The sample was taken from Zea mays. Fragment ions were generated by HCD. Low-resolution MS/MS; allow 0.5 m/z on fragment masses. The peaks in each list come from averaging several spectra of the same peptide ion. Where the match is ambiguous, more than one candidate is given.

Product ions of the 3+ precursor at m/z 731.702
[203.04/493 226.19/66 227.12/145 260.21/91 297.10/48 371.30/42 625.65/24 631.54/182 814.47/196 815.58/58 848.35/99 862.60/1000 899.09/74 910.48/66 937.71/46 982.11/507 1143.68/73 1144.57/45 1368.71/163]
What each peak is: 260.21 = y2 | 814.47 = y7 | 1143.68 = y10 | 1368.71 = y12 | 862.60 = y15++ | 631.54 = y17+++ | 982.11 = y18++ | 937.71 = y17-H2O++ | 203.04 = a2 | 815.58 = y7 iso1 | 1144.57 = y10 iso1
Best match: TEAPAPEEPKAEEPAKEELK
Reliability: probable
Close rivals: none in contention
Chemical formula: C95H153N23O36
Bonds covered: 7 of 19
Order not shown by the fragments: T1-E2, P4-A5, P6-E8, P9-K10, A11-E13, P14-E18, L19-K20